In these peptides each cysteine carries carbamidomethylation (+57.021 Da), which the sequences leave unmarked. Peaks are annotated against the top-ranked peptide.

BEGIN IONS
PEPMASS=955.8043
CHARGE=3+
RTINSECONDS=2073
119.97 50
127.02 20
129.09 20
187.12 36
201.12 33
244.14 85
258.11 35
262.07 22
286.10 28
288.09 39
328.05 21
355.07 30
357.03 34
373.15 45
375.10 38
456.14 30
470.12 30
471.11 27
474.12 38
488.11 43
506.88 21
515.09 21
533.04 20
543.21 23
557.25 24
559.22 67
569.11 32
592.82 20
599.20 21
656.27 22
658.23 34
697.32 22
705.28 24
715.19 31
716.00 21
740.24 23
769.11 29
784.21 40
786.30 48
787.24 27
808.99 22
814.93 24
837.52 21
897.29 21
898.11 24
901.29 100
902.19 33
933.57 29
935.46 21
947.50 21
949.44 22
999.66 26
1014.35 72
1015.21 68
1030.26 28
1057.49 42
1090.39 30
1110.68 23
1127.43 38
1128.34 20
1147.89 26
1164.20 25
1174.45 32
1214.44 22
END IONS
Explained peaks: 244.14 y2+, 373.15 y3+, 187.12 y3++, 559.22 y5+, 786.30 y7+, 901.29 y8+, 1014.35 y9+, 1127.43 y10+, 1214.44 y11+, 658.23 y12++, 201.12 b2+, 715.19 b7+, 355.07 y3-H2O+, 697.32 b7-H2O+, 470.12 b5-H2O+ or y4-H2O+, 488.11 y4+ or b5+, 897.29 b9-H2O+ or y16++, 119.97 imm(F), 787.24 y7+ M+1, 902.19 y8+ M+1, 1128.34 y10+ M+1
First choice: ISESAVQSISAEFNSTSLLDNIADEPK
Est. probability: 99%
Mods: none
Elemental formula: C122H197N31O48
Monoisotopic mass: 2864.3927 Da
Cleavages seen: 11 of 26
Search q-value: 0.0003
Source protein: Protein split ends (spen, Q8SX83)
Precursor neutral mass: 2864.391 Da
Order not fixed by the main ion series: I1-S2, E3-Q7, S8-S15, N21-I22, A23-D24, P26-K27

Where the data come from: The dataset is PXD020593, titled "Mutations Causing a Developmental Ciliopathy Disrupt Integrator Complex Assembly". Organisms in this study: Drosophila melanogaster and Homo sapiens. Digestion of the proteins employed trypsin. Mass spectrometer: Orbitrap Fusion. Expect fragment mass errors of up to 0.5 m/z.